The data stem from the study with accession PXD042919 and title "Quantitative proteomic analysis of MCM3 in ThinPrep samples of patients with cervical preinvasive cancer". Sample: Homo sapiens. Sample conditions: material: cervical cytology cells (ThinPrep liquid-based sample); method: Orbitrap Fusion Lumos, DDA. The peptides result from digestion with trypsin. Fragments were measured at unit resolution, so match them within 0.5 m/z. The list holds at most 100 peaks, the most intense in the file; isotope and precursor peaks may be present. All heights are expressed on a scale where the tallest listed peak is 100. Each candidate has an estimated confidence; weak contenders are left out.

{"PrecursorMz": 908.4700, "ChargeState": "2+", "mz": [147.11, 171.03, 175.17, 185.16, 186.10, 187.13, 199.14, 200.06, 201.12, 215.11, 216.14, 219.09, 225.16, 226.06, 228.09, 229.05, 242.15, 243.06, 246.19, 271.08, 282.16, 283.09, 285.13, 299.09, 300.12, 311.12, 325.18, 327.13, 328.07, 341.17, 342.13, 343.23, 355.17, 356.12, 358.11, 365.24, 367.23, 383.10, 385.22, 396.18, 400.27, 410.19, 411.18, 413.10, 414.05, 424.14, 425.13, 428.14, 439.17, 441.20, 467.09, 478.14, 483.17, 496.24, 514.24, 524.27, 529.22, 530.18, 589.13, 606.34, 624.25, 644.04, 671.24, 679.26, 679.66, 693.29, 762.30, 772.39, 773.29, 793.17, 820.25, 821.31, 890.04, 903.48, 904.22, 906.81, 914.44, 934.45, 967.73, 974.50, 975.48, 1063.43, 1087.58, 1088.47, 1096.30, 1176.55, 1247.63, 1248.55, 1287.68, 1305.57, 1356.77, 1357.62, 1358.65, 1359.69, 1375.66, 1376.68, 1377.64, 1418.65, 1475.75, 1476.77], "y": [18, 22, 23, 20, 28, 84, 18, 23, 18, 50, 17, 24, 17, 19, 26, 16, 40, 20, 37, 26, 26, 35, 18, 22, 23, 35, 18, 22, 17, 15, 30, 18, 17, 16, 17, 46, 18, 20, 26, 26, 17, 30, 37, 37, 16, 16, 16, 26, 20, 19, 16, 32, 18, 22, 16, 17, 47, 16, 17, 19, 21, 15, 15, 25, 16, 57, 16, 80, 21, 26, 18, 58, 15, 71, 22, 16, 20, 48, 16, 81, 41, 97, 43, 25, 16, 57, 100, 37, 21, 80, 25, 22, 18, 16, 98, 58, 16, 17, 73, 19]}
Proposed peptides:
1. LGNGVQC[Carbamidomethyl]LAMGWGLLGR[Methyl], 70%
Marked peaks: 171.03 b2, 228.09 y2-H2O, 246.19 y2, 285.13 b3, 325.18 b4-NH3, 341.17 y3-H2O, 342.13 b4, 424.14 b5-NH3, 441.20 b5, 529.22 y5, 530.18 y5 13C, 772.39 y7, 773.29 y7 13C, 903.48 y8, 974.50 y9, 975.48 y9 13C, 1087.58 y10, 1088.47 y10 13C, 1247.63 y11, 1248.55 y11 13C, 1287.68 b12, 1375.66 y12, 1376.68 y12 13C